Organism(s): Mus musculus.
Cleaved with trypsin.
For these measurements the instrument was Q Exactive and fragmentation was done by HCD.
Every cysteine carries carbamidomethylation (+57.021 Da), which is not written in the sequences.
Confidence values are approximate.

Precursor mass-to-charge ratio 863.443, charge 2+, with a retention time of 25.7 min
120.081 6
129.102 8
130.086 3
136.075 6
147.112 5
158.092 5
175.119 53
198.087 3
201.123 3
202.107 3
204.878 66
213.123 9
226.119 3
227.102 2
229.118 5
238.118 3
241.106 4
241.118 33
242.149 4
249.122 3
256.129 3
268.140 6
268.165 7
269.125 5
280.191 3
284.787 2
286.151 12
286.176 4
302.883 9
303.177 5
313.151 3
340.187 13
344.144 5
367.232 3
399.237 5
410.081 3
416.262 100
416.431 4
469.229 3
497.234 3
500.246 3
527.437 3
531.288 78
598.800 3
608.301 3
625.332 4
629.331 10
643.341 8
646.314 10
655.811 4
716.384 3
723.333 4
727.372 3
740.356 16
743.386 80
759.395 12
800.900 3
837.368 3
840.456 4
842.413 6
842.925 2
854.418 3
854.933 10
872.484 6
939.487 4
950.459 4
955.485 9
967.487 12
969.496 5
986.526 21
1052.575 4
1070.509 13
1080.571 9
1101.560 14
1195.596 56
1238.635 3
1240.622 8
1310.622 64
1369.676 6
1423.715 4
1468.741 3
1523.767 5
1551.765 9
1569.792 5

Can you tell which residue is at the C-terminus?
R, arginine.

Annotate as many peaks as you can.
158.092 (y1-NH3) | 175.119 (y1) | 201.123 (int(VE-CO)) | 213.123 (a2) | 229.118 (int(VE)) | 241.118 (b2) | 242.149 (int(LQ)) | 286.151 (y2-NH3) | 303.177 (y2) | 340.187 (b3) | 344.144 (int(DVE)) | 399.237 (y3-NH3) | 416.262 (y3) | 469.229 (b4) | 500.246 (int(DVER)) | 531.288 (y4) | 608.301 (b5-NH3) | 625.332 (b5) | 629.331 (y10++) | 646.314 (y5) | 655.811 (b11++) | 723.333 (b6-NH3) | 740.356 (b6) | 743.386 (y12++) | 759.395 (y6) | 800.900 (y13++) | 837.368 (b7-NH3) | 854.933 (precursor-NH3++) | 872.484 (y7) | 939.487 (a8) | 950.459 (b8-NH3) | 967.487 (b8) | 969.496 (y8-NH3) | 986.526 (y8) | 1052.575 (a9) | 1080.571 (b9) | 1101.560 (y9) | 1195.596 (b10) | 1240.622 (y10-NH3) | 1310.622 (b11) | 1369.676 (y11-NH3) | 1423.715 (b12) | 1468.741 (y12-NH3) | 1523.767 (a13) | 1551.765 (b13)

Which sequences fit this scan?
[Delta:H(2)C(2)]-VDVERDNLIDDLQR
ID confidence: 90%
Alternatives: n/a

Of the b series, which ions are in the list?
b2, b3, b4, b5, b6, b8, b9, b10, b11, b12 and b13.

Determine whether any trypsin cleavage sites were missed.
The enzyme failed to cut after R5, giving a count of 1.